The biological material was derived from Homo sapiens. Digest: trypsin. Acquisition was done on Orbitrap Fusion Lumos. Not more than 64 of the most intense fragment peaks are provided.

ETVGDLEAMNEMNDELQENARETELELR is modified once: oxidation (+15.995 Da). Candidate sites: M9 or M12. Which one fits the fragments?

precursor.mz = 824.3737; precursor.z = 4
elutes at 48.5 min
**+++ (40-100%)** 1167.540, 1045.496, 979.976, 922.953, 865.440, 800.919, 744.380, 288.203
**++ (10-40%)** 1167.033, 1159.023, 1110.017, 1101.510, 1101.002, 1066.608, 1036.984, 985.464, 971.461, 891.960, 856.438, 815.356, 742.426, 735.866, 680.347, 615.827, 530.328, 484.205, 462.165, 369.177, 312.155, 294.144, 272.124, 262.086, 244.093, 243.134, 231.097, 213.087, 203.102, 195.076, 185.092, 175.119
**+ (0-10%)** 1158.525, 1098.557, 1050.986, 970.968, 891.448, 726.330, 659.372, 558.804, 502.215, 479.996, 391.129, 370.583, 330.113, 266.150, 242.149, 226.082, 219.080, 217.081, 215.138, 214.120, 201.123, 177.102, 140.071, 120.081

Looking at y17^2 at 1045.496, y18^2 at 1110.017 and y19^2 at 1167.033, the match is with M9, not with M12. Result: site M9, ETVGDLEAM(ox)NEMNDELQENARETELELR.

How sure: very high
Peak identities: [(175.12, "y1"), (201.12, "internal-TV"), (203.10, "a2"), (213.09, "b2-H2O"), (215.14, "internal-LE-CO"), (219.08, "internal-AM(ox)"), (226.08, "internal-NE-H2O"), (231.10, "b2"), (242.15, "internal-LQ"), (243.13, "internal-LE"), (244.09, "internal-NE"), (262.09, "internal-M(ox)N"), (272.12, "internal-VGD"), (288.20, "y2"), (312.16, "b3-H2O"), (369.18, "b4-H2O"), (391.13, "internal-M(ox)NE"), (462.17, "internal-EAM(ox)N"), (484.21, "b5-H2O"), (502.22, "b5"), (530.33, "y4"), (558.80, "y9^2"), (615.83, "y10^2"), (659.37, "y5"), (680.35, "y11^2"), (726.33, "b7-H2O"), (735.87, "y12-NH3^2"), (744.38, "y12^2"), (800.92, "y13^2"), (856.44, "y14-H2O^2"), (865.44, "y14^2"), (922.95, "y15^2"), (970.97, "y16-H2O^2"), (971.46, "y16-NH3^2"), (979.98, "y16^2"), (1036.98, "y17-NH3^2"), (1045.50, "y17^2"), (1101.00, "y18-H2O^2"), (1101.51, "y18-NH3^2"), (1110.02, "y18^2"), (1158.53, "y19-NH3^2"), (1159.02, "y19-NH3^2+i"), (1167.03, "y19^2"), (1167.54, "y19^2+i")]